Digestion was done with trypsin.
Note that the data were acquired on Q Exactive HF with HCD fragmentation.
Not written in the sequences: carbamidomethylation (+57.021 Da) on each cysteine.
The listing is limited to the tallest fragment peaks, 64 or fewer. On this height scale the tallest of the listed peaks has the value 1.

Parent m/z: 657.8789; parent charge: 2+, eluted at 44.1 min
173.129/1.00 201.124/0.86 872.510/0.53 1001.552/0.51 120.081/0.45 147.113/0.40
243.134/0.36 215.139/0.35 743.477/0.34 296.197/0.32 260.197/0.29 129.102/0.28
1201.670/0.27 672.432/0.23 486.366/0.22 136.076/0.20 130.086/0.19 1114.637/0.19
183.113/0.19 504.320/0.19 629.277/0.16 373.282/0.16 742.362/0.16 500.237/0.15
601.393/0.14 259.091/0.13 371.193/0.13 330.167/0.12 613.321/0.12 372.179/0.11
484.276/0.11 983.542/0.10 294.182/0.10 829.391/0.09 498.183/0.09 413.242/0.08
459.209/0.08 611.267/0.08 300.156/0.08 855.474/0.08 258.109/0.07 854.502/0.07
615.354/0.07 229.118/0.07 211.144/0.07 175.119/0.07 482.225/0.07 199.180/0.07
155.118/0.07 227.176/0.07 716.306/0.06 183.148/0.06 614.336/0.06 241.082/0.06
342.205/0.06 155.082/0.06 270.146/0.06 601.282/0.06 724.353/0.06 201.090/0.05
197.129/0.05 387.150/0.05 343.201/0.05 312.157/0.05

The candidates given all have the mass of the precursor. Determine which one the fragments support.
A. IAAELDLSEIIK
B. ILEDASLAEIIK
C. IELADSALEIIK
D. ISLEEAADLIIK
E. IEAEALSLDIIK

Option D. Series b and y, matched ions: 5 for A, 5 for B, 5 for C, 12 for D and 6 for E.

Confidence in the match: 0.99
Assignments: 129.102 -> y_1-H2O, 130.086 -> y_1-NH3, 147.113 -> y_1, 173.129 -> a_2, 183.113 -> b_2-H2O, 199.180 -> internal-LI-CO, 201.124 -> b_2, 215.139 -> internal-LE-CO, 227.176 -> internal-LI, 229.118 -> internal-DL, 241.082 -> internal-EE-H2O, 243.134 -> internal-LE, 258.109 -> internal-AAD, 259.091 -> internal-EE, 260.197 -> y_2, 296.197 -> b_3-H2O, 300.156 -> internal-ADL, 312.157 -> internal-SLE-H2O, 330.167 -> internal-SLE, 342.205 -> internal-DLI, 371.193 -> internal-AADL, 372.179 -> internal-LEE, 373.282 -> y_3, 387.150 -> internal-EAAD, 413.242 -> internal-ADLI, 459.209 -> internal-SLEE, 486.366 -> y_4, 601.393 -> y_5, 672.432 -> y_6, 829.391 -> b_8, 854.502 -> y_8-H2O, 872.510 -> y_8, 983.542 -> y_9-H2O, 1001.552 -> y_9, 1114.637 -> y_10, 1201.670 -> y_11